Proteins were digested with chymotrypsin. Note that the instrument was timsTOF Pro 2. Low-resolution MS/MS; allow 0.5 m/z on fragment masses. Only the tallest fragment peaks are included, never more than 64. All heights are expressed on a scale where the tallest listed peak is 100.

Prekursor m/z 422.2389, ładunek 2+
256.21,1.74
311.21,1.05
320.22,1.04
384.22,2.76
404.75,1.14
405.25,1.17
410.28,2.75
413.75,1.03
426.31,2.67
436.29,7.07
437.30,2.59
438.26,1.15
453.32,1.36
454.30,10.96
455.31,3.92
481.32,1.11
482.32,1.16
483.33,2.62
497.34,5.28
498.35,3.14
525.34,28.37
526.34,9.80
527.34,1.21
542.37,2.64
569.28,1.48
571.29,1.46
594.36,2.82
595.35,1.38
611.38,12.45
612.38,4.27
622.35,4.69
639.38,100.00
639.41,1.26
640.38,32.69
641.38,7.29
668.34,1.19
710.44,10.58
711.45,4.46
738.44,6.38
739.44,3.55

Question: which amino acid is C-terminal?
Serine (S).

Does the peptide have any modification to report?
No, none to report.

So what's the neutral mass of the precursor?
Computed: 842.463 Da. Method: (m/z − 1.00728) × 2.

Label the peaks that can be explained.
454.30 b4, 525.34 b5 +A, 639.38 b6 +N, 738.44 b7 +V, 436.29 b4-H2O, 622.35 b6-NH3, 426.31 a4, 497.34 a5, 611.38 a6, 710.44 a7, 455.31 b4 13C, 526.34 b5 13C, 739.44 b7 13C

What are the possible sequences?
RVPTANVS
Confidence in the match: secure
Other contenders: none

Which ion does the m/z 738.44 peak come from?
m/z 738.44, ion b7, the first 7 residues (RVPTANV), charge 1+.

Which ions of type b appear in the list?
b4, b5, b6 and b7.